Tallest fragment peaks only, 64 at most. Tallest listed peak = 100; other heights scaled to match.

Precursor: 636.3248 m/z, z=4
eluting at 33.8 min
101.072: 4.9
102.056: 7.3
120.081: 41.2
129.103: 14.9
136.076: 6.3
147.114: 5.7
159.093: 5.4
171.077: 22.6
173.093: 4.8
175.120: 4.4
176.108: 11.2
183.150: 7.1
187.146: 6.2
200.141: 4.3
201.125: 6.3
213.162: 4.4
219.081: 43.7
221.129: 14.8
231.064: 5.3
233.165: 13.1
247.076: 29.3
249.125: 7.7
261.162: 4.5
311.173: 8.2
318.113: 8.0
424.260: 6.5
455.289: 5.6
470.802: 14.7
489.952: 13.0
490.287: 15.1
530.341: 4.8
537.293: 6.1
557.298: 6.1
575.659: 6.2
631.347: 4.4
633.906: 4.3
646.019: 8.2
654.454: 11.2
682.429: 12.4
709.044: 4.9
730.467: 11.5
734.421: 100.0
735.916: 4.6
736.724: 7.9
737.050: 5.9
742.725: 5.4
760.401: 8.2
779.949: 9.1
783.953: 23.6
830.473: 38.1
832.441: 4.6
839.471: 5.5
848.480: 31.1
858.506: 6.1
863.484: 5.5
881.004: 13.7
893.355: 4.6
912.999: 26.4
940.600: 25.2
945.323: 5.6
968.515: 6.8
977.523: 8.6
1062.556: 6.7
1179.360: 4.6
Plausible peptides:
1. DMATGNQEEVPLDRLAEEIKQR (confidence 90%)
Mods: none | Chemical formula: C105H176N32O39S | Calculated mass: 2541.2493 Da | Share of listed intensity explained: 42% | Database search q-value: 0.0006 | From protein: Histidine--tRNA ligase (hisS, A0A1M6IEE6) | Order not shown by the fragments: D1-M2, G5-Q7, P11-Q21
Fragment annotation: 734.421 = y12++, 219.081 = a2+, 848.480 = y14++, 247.076 = b2+, 912.999 = y15++, 783.953 = y13++, 490.287 = y12+++ isotope, 489.952 = y12+++, 318.113 = b3+, 102.056 = immonium E, 968.515 = y16-NH3++, 1062.556 = y18++, 839.471 = y14-H2O++, 101.072 = immonium Q, 175.120 = y1+

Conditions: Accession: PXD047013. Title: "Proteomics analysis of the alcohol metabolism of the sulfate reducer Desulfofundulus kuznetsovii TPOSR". Species of origin: Desulfofundulus sp. TPOSR. Conditions of this sample: strain: TPOSR (DSM 110707); genome: GCF_011393055.1; material: cells; treatment: lactate (20 mM) as electron donor; time: mid-exponential phase. Protein digestion was performed with trypsin. Instrument: Orbitrap Exploris 480; fragmentation: HCD.